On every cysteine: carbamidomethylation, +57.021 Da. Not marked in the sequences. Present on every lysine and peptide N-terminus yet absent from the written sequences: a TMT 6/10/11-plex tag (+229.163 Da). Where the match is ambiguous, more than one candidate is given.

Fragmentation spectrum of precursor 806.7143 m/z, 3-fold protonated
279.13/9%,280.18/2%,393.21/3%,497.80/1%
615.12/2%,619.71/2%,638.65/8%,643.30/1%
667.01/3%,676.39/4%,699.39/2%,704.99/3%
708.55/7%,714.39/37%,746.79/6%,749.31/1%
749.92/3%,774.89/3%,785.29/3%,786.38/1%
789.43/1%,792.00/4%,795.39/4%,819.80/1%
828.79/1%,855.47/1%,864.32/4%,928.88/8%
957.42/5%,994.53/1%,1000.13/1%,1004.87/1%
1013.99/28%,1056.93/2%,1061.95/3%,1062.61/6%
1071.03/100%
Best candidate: TGSGGPGNHPHGPDASAEGLNPY, probability 90%
Modified residues: only the fixed ones | Error: +0.5 ppm | Explained intensity: 21% | Taxon: Homo sapiens | Stretches of unproven order: T1-E18, G19-L20, P22-Y23
Labelled peaks: {"279.13": "y2", "393.21": "y3", "714.39": "b21+++", "928.88": "b18++"}

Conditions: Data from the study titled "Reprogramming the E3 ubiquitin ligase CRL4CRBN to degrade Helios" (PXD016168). The specimen is from Homo sapiens. Proteins were digested with trypsin. The instrument was Orbitrap Fusion Lumos, and the fragmentation method was CID. Fragment tolerance: 0.5 m/z.